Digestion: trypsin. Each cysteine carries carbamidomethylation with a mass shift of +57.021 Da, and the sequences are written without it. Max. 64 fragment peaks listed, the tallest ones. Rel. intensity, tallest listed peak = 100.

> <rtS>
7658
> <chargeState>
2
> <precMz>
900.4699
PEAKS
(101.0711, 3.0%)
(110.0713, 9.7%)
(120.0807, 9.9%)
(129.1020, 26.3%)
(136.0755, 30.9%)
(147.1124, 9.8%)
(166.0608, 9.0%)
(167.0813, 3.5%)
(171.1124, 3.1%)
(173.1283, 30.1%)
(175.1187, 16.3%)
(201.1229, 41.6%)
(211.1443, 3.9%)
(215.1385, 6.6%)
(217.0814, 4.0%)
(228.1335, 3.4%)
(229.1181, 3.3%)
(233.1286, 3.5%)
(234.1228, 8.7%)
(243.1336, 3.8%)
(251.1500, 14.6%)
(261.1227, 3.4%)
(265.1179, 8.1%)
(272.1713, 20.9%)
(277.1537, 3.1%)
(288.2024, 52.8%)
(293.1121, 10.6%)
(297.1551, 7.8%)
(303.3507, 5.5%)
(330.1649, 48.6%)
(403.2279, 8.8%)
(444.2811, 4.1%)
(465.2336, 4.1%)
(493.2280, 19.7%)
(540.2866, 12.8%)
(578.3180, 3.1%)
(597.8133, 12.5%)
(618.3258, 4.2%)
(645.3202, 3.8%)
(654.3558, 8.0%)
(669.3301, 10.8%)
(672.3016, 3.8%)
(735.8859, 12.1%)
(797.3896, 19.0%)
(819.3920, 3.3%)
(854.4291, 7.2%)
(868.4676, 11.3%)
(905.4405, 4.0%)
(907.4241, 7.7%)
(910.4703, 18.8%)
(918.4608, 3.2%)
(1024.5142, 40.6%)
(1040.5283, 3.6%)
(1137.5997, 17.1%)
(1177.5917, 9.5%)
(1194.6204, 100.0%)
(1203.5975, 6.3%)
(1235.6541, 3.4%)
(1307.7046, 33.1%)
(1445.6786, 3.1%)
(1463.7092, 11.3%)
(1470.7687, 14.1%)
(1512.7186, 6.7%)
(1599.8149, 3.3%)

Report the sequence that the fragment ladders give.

The precursor has m/z 900.4699 and charge 2+, which gives a neutral mass of 1798.925 Da.

Reading from the C-terminal end, the y series starts at water plus a proton (19.018):
y1 175.1187: +156.1009 = R
y2 288.2024: +113.0837 = L/I
y3 403.2279: +115.0255 = D
y4 540.2866: +137.0587 = H
y5 669.3301: +129.0435 = E
y6 797.3896: +128.0595 = Q
y7 910.4703: +113.0807 = L/I
y8 1024.5142: +114.0439 = N
y9 1137.5997: +113.0855 = L/I
y10 1194.6204: +57.0207 = G
y11 1307.7046: +113.0842 = L/I
y12 1470.7687: +163.0641 = Y
y13 1599.8149: +129.0462 = E
MH+ minus the last y ion: 200.12 = a mass that would fit L/I + S, or T + V

From the N-terminus, the b series, with one proton (1.007) as its origin:
b2 201.1229: +200.1156 = a mass that would fit L/I + S, or T + V
b3 330.1649: +129.0420 = E
b4 493.2280: +163.0631 = Y
b? 1512.7186: +1019.4906 = an unresolved gap
From the final b ion to the whole peptide (MH+ minus water): 269.20 = a mass that would fit L/I + R

Together the steps give [gap 200.1156]EYLGLNLQEHDLR, with each open stretch written as its mass. I and L are not distinguished.

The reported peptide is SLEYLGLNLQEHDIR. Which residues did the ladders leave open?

SL accounts for the 200.1156 gap (calc. 200.116).
The peptide's calculated mass is 1798.921 Da.

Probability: 0.99
Fragment ions: y10+ (1194.6204) | y2+ (288.2024) | b3+ (330.1649) | b2+ (201.1229) | y8+ (1024.5142) | y11+ (1307.7046) | imm Y (136.0755) | a2+ (173.1283) | b4+ (493.2280) | y6+ (797.3896) | y7+ (910.4703) | y9+ (1137.5997) | y1+ (175.1187) | y12+ (1470.7687) | y4+ (540.2866) | y10++ (597.8133) | y12++ (735.8859) | y5+ (669.3301) | EY internal (293.1121) | imm H (110.0713) | y10-NH3+ (1177.5917) | y3+ (403.2279) | EY-CO internal (265.1179) | y11++ (654.3558) | b13+ (1512.7186) | LE-CO internal (215.1385) | a4+ (465.2336) | LE internal (243.1336) | b6-H2O+ (645.3202) | LN internal (228.1335) | DI internal (229.1181) | y13+ (1599.8149) | YL internal (277.1537) | LG internal (171.1124) | imm Q (101.0711)